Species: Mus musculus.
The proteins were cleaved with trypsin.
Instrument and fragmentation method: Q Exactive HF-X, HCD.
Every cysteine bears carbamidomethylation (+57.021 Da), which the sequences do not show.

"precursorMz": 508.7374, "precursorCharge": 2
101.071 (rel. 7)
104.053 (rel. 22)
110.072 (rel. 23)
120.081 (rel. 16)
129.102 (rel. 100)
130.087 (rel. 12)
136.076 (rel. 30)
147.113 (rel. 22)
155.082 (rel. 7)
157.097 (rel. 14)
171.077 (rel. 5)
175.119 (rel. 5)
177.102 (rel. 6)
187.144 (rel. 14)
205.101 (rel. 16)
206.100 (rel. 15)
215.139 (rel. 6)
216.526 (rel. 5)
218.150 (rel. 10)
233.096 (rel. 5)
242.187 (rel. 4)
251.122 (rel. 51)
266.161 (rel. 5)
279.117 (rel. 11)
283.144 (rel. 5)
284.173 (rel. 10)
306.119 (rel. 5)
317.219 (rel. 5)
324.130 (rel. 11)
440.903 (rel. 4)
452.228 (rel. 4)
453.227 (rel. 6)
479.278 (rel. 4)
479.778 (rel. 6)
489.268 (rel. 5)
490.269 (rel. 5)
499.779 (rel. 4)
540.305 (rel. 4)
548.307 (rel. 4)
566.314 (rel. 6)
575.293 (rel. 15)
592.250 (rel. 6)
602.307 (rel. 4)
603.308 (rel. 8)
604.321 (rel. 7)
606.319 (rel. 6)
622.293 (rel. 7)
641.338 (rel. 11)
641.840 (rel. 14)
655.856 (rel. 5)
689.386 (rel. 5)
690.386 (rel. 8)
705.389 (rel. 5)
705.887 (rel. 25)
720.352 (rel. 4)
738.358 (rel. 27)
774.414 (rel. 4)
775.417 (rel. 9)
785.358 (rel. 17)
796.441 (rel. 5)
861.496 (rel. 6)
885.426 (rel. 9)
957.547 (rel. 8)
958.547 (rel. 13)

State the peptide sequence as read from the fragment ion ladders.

Charge 2+ and m/z 508.7374 put the neutral mass of the precursor at 1015.460 Da.

Take water plus a proton (19.018) as the start and read the y series from the C-terminus:
y1 147.113: +128.095 = K
y2 284.173: +137.060 = H
y 575.293: +291.120 = possibly Q + Y
y 738.358: +163.065 = Y
y 885.426: +147.068 = F
Spacing between the final y ion and MH+: 131.04 = M

These steps get as far as MFY[gap 291.120]HK, leaving the gaps open.

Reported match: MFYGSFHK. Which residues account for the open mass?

- GSF: calculated 291.122, observed 291.120
The peptide's calculated mass is 1015.459 Da.

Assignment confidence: secure, 99%
Identified fragments: y1 = 147.113; y2 = 284.173; y5 = 575.293; y6 = 738.358; y7 = 885.426; b2 = 279.117; y1-18 = 129.102; y1-17 = 130.087; y2-18 = 266.161; y6-18 = 720.352; a2 = 251.122; immonium M = 104.053; immonium H = 110.072; immonium F = 120.081; immonium Y = 136.076